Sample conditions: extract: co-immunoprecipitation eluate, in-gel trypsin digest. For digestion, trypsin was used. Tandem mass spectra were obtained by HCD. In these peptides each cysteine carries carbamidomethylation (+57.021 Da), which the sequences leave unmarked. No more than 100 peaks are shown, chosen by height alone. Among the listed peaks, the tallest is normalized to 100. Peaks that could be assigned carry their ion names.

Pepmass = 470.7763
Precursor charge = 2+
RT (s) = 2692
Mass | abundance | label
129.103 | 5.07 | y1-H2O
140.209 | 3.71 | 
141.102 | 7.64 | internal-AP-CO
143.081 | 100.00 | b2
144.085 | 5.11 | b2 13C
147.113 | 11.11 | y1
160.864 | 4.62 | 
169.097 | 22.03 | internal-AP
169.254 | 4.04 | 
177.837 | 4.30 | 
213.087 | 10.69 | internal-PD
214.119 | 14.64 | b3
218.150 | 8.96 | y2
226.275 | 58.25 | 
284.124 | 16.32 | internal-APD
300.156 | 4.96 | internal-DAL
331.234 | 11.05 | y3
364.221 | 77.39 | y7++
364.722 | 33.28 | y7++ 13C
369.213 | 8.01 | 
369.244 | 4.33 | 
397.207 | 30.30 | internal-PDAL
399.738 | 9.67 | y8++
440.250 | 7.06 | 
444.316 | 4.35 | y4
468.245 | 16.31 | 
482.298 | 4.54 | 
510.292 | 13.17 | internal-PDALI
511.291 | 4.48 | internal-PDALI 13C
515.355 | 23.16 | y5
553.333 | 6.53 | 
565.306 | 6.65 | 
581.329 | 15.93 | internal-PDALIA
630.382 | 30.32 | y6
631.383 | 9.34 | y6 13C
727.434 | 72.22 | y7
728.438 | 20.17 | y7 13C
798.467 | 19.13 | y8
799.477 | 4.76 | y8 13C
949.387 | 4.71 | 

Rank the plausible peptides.
AAAPDALIAK [99%]

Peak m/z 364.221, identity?
The ion at m/z 364.221 is y7++, corresponding to the last 7 residues (PDALIAK), charge 2+.

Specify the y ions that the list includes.
y1, y2, y3, y4, y5, y6, y7 and y8.